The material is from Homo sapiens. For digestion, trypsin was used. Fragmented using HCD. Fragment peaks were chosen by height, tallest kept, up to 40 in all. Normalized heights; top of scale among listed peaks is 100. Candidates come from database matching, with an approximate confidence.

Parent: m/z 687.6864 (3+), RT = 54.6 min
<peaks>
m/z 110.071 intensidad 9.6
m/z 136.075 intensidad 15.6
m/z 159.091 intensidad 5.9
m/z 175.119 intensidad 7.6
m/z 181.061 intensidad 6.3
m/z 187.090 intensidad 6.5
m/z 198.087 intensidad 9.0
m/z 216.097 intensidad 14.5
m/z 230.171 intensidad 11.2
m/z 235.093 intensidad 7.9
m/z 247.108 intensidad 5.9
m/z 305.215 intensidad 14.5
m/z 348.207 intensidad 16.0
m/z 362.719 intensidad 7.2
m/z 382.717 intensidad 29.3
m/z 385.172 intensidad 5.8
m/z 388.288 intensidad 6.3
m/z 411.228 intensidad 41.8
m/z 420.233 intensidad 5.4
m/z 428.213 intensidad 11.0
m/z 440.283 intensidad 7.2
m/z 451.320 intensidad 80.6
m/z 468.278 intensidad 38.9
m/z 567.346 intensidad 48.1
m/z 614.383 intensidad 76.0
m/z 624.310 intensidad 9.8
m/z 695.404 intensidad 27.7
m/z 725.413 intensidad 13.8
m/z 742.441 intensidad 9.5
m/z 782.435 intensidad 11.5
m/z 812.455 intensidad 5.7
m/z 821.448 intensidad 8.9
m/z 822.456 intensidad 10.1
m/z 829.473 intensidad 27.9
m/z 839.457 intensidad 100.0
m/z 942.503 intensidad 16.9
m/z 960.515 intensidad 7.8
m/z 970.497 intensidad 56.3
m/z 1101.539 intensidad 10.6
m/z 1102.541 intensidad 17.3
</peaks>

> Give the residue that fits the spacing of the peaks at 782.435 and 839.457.
That is a gap of 57.022, so it matches glycine (G) (residue mass 57.021).

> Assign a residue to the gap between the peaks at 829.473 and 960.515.
The spacing comes out at 131.042. That corresponds to methionine (M), residue mass 131.040.

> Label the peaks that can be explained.
451.320 [y1 +K[+304.2071]], 614.383 [y2 +Y], 742.441 [y3 +Q], 829.473 [y4 +S], 960.515 [y5 +M], 468.278 [b1 +[+304.2071]-Y], 567.346 [b2 +V], 695.404 [b3 +Q], 782.435 [b4 +S], 839.457 [b5 +G], 970.497 [b6 +M], 1101.539 [b7 +M], 725.413 [y3-NH3], 942.503 [y5-H2O], 821.448 [b5-H2O], 440.283 [a1], 198.087 [QS-H2O internal], 216.097 [QS internal], 136.075 [imm(Y)], 305.215 [cleaved tag]

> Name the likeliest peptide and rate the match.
{"[+304.2071]-YVQSGMMMSQYK[+304.2071]": "almost certain"}